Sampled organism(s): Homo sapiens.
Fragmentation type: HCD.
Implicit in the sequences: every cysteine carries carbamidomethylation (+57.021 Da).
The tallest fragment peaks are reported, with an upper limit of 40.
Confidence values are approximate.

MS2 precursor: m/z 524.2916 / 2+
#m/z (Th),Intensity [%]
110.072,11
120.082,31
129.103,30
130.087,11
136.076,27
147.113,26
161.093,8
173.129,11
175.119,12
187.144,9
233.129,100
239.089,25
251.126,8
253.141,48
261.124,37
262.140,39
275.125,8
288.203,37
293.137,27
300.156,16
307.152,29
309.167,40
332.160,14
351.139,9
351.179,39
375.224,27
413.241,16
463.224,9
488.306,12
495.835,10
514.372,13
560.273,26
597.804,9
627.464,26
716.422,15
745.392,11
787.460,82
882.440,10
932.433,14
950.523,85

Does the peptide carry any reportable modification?
None to report.

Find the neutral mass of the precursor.
From (m/z − 1.00728) × 2 we get 1046.569 Da.

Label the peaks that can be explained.
147.113 -> y1 +K | 262.140 -> y2 +D | 375.224 -> y3 +I | 488.306 -> y4 +L | 716.422 -> y6 +LD | 787.460 -> y7 +A | 950.523 -> y8 +Y | 261.124 -> b2 +PY | 332.160 -> b3 +A | 560.273 -> b5 +LD | 129.103 -> y1-H2O | 130.087 -> y1-NH3 | 233.129 -> a2 | 300.156 -> internal ALD | 413.241 -> internal ALDL | 136.076 -> Y immonium

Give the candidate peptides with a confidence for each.
PYALDLIDK - 99%

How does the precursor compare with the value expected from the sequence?
The calculated m/z equals 524.2897; accordingly, the error equals +3.7 ppm.

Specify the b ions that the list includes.
b2, b3 and b5.

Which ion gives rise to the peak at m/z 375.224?
Peak at m/z 375.224, assigned y3: the last 3 residues (IDK), charge 1+.

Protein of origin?
Cyclin-dependent kinase 9 (CDK9, P50750), residues 286 to 294.